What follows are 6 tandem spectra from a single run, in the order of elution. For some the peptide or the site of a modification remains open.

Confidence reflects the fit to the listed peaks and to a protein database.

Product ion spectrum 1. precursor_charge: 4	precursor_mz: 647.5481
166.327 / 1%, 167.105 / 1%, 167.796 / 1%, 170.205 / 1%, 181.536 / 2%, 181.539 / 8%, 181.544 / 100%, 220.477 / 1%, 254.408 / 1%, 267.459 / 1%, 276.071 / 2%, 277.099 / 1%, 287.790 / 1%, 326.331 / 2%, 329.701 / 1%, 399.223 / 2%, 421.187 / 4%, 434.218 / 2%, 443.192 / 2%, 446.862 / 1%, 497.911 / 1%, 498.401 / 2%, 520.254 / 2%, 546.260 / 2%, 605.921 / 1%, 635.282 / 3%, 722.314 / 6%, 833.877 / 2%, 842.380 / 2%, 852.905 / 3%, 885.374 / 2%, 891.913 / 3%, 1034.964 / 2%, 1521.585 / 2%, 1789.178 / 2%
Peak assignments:
399.223,b4
421.187,y4
443.192,y8++
520.254,y5
546.260,b5
635.282,y6
722.314,y7
842.380,y15++
885.374,y8
891.913,y16++
Best hit: PTVTM(+15.99)MQVEEKPDVTYSDVGGC(+57.02)K 0.85 or PTVTMM(+15.99)QVEEKPDVTYSDVGGC(+57.02)K 0.05
Bond coverage: 9 of 22; Measured neutral mass: 2586.163 Da

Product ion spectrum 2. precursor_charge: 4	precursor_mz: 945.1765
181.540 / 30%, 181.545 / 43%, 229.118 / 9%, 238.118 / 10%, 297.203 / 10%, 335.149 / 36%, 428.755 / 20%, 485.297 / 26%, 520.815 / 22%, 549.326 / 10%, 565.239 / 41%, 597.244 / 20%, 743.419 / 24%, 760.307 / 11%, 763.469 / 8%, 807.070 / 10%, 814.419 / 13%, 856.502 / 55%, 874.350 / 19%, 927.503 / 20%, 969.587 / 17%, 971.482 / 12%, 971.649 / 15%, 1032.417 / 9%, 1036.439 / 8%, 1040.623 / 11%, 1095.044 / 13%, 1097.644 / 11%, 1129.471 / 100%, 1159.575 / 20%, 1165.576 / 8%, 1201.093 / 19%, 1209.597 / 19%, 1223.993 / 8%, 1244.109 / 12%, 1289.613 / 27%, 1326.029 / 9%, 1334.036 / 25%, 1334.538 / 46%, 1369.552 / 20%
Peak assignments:
428.755,b8++
485.297,b9++
520.815,b10++
549.326,b11++
743.419,b7
856.502,b8
969.587,b9
1040.623,b10
1095.044,b20++
1097.644,b11
1201.093,b22-NH3++
1209.597,b22++
1289.613,b23++
1369.552,y23++
Best hit: RPYGVGLLIAGYDDM(+15.99)GPHIFQTC(+57.02)PSANYFDC(+57.02)RA 0.85
Bond coverage: 8 of 32; Measured neutral mass: 3776.677 Da

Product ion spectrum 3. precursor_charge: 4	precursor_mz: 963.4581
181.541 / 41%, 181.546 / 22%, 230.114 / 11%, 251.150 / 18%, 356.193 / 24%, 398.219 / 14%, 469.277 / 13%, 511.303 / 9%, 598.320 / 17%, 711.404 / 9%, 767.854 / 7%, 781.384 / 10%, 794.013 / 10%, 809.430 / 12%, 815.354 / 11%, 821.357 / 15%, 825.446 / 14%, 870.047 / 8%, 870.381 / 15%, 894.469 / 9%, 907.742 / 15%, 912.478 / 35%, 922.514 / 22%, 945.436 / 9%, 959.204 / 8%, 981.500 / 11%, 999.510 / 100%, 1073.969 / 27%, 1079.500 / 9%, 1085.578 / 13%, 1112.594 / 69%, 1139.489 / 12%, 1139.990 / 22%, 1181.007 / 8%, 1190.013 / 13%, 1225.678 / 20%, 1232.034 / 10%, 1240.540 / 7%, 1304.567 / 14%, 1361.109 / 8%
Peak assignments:
230.114,internal-TQ
251.150,b2
356.193,y3
398.219,b3
469.277,y4
511.303,b4
598.320,y5
711.404,y6
809.430,b7
825.446,y7
894.469,y8-H2O
912.478,y8
922.514,b8
959.204,parent-NH3++++
981.500,y9-H2O
999.510,y9
1073.969,b20-H2O++
1085.578,b9
1112.594,y10
1139.489,b21-H2O++
1139.990,b21-NH3++
1190.013,b22-H2O++
1225.678,y11
1240.540,b23-H2O++
1304.567,b24-H2O++
1361.109,b25-H2O++
Best hit: IHFISPNIYC(+57.02)C(+57.02)GAGTAADTDMTTQLISSNLELHSL 0.90
Bond coverage: 15 of 34; Measured neutral mass: 3849.803 Da

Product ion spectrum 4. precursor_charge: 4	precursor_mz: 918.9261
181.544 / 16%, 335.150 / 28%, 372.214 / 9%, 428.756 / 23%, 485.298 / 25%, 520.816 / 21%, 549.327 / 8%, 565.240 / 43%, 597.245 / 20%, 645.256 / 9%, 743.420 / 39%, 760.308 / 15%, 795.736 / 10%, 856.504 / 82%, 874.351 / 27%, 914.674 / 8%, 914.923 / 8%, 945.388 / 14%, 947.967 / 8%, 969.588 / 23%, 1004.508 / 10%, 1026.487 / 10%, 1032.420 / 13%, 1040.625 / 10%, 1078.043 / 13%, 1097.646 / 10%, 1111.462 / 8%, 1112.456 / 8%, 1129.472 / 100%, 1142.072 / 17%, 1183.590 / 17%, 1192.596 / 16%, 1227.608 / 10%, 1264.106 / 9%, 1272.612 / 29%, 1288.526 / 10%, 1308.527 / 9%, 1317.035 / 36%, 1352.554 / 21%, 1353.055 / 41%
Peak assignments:
335.150,y2
372.214,b7++
428.756,b8++
485.298,b9++
520.816,b10++
549.327,b11++
565.240,y9++
597.245,y4
645.256,y10++
743.420,b7
760.308,y5
856.504,b8
874.351,y6
914.674,parent-NH3++++
914.923,parent-NH3++++ 13C
945.388,y7
947.967,b18++
969.588,b9
1004.508,b19++
1032.420,y8
1040.625,b10
1078.043,b20++
1097.646,b11
1111.462,y9-H2O
1112.456,y9-NH3
1129.472,y9
1142.072,b21++
1183.590,b22-H2O++
1192.596,b22++
1264.106,b23-NH3++
1272.612,b23++
1288.526,y21++
1308.527,y22-NH3++
1317.035,y22++
1352.554,y23++
1353.055,y23++ 13C
Best hit: RPYGVGLLIAGYD(-18.01)DMGPHIFQTC(+57.02)PSANYFDC(+57.02)R 0.40 or RPYGVGLLIAGYDD(-18.01)MGPHIFQTC(+57.02)PSANYFDC(+57.02)R 0.40
Measured neutral mass: 3671.675 Da

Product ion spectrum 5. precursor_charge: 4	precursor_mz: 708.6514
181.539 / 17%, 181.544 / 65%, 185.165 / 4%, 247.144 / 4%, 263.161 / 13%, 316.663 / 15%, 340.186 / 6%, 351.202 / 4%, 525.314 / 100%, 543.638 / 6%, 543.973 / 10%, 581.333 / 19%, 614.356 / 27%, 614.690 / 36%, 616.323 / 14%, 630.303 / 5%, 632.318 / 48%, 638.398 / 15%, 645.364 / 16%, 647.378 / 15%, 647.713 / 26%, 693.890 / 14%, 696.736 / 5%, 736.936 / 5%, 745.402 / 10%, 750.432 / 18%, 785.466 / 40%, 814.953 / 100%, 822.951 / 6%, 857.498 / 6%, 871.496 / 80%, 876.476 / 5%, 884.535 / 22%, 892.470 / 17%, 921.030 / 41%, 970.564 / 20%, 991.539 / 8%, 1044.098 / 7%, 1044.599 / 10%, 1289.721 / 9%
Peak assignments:
247.144,internal-VF
316.663,y5++
340.186,internal-PIE
543.638,b15+++
543.973,b15+++ 13C
581.333,b16+++
614.356,b17+++
614.690,b17+++ 13C
632.318,y5
645.364,b12++
647.378,b18+++
647.713,b18+++ 13C
693.890,b13++
745.402,y6
750.432,b14++
814.953,b15++
871.496,b16++
892.470,y7
921.030,b17++
970.564,b18++
991.539,y8
1044.098,b19++
1044.599,b19++ 13C
1289.721,b12
Best hit: KAQLVVIAHDVDPIELVVFLP(+15.99)ALC(+57.02)R 0.35
Measured neutral mass: 2830.576 Da

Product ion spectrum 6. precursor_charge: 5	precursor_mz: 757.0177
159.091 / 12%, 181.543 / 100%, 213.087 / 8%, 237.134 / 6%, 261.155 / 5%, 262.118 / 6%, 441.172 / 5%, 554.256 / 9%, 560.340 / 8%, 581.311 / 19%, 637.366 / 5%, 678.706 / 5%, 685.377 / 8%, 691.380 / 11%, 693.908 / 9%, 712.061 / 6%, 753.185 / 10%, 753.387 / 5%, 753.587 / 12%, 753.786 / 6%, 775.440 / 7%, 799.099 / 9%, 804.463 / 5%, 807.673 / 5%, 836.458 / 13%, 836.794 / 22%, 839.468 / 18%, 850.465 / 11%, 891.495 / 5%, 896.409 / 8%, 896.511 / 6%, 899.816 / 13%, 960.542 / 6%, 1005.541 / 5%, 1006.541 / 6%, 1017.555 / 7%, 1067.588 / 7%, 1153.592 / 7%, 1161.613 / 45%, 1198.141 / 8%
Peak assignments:
581.311,y10++
637.366,b12++
678.706,b18+++
693.908,b13++
775.440,b14++
836.458,b22+++
836.794,b22+++ 13C
839.468,b15++
850.465,y7
1017.555,b18++
1161.613,y10
Best hit: VATGKLPIN(+0.98)HQIIYQLQDVFNLLPDVSLQEFVK 0.40 or VATGKLPINHQ(+0.98)IIYQLQDVFNLLPDVSLQEFVK 0.40
Measured neutral mass: 3780.052 Da

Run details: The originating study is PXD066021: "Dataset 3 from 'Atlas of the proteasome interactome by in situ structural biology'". Species: Homo sapiens. Recorded for this sample: strain: HCT116; material: cells; genotype: RPN11 biotin-TEV tagged knock-in; treatment: in situ SDA UV crosslinking. Proteolysis: trypsin. The peptides were measured on Orbitrap Eclipse.